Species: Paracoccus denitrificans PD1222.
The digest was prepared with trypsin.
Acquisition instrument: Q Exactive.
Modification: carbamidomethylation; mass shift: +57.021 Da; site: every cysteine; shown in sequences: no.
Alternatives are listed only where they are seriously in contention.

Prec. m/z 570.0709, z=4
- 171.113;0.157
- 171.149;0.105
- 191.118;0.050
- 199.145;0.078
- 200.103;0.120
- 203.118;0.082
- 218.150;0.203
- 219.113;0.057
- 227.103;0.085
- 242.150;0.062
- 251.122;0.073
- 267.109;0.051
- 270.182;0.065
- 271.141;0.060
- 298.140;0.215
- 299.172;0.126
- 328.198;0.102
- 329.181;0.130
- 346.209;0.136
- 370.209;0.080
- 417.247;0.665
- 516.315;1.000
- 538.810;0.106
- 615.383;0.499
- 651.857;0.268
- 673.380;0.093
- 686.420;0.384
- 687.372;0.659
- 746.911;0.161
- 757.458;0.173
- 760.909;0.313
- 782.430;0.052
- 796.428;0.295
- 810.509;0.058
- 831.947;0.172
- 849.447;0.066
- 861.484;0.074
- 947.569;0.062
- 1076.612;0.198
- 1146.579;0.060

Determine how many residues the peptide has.
A total of 22 residues.

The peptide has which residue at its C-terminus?
K (lysine).

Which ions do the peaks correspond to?
y2 +AK 218.150, y3 +Q 346.209, y4 +A 417.247, y5 +V 516.315, y6 +V 615.383, y7 +A 686.420, y8 +A 757.458, b8 810.509, b9 +H 947.569, b10 +E 1076.612, b10^2+ 538.810, b12^2+ +PE 651.857, b13^2+ +A 687.372, b14^2+ +F 760.909, b15^2+ +A 796.428, b16^2+ +A 831.947, y3-18 328.198, y3-17 329.181, internal AV 171.113, internal VV-28 171.149, internal AF-28 191.118, internal VV 199.145, internal AQ 200.103, internal AF 219.113, internal EP 227.103, internal AAV 242.150, internal HE 267.109, internal AVV 270.182, internal AQA 271.141, internal PEA 298.140, internal VAQ 299.172, internal VAQA 370.209

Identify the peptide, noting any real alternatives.
KVLADLAVHEPEAFAAVVAQAK
Est. probability: 0.99

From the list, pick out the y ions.
y2, y3, y4, y5, y6, y7 and y8.

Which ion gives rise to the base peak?
The m/z 516.315 peak is y5, meaning the last 5 residues (VAQAK), charge 1+.